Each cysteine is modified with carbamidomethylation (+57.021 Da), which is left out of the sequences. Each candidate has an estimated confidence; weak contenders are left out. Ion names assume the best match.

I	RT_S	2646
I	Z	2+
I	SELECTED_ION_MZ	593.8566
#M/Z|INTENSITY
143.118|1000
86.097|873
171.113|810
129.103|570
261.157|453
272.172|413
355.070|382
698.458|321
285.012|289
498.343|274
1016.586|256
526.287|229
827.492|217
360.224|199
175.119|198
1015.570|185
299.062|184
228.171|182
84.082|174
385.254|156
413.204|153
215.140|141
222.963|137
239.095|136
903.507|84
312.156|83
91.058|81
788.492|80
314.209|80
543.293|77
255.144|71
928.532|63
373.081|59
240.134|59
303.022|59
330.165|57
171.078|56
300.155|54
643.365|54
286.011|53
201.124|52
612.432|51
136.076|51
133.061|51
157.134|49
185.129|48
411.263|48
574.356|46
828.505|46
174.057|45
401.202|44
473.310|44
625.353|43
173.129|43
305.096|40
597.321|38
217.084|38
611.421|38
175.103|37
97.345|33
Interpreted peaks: 133.061 is y1 | 261.157 is y2 | 360.224 is y3 | 473.310 is y4 | 574.356 is y5 | 788.492 is y7 | 903.507 is y8 | 171.113 is b2 | 827.492 is b8 | 143.118 is a2 | 157.134 is int. AL-CO | 185.129 is int. AL | 215.140 is int. TL | 217.084 is int. DT | 228.171 is int. VK | 300.155 is int. ALD | 312.156 is int. LDT-H2O | 314.209 is int. TIV | 330.165 is int. LDT | 401.202 is int. ALDT | 84.082 is imm K-NH3 | 86.097 is imm L/I
ID: VALDTLTIVKN
Probability correct: 0.99
Modifications: none; Chemical formula: C53H95N13O17; Calculated monoisotopic mass: 1185.6969 Da; Error: +1.5 ppm; Explained intensity: 49%; Protein: Cytochrome b-c1 complex subunit 7 (SMACR_05539, A0A8S9A0W8); Observed mass: 1185.699 Da

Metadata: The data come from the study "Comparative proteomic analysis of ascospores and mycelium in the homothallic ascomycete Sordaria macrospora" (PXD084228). The sample originates from Sordaria macrospora. Sample conditions: genotype: wild type; medium: SWG medium. Protein digestion was performed with trypsin. The spectra come from Q Exactive HF, and fragmentation was by HCD.